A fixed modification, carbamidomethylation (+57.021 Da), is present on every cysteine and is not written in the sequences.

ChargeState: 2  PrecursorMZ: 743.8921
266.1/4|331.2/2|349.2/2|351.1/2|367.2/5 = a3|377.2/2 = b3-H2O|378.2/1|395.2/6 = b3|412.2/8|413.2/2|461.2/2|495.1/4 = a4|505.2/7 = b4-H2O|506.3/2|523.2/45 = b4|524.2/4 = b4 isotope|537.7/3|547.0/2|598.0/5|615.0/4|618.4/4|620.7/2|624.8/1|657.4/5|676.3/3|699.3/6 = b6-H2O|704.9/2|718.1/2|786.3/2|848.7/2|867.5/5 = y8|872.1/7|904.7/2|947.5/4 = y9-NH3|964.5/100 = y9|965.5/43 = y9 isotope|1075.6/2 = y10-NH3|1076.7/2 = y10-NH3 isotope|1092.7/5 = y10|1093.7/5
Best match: [Formyl]-QTHQPPAPNSLIR 35%; another sequence or form 65%
Measured neutral mass: 1485.770 Da

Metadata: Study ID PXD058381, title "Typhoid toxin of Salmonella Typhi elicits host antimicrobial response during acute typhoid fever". The sample is from Homo sapiens. Conditions of this sample: material: blood plasma, immunodepleted of 14 abundant proteins. Protein digestion was performed with trypsin. The spectra come from LTQ Orbitrap Elite, and fragmentation was by CID. MS2 resolution: low (0.5 m/z tolerance).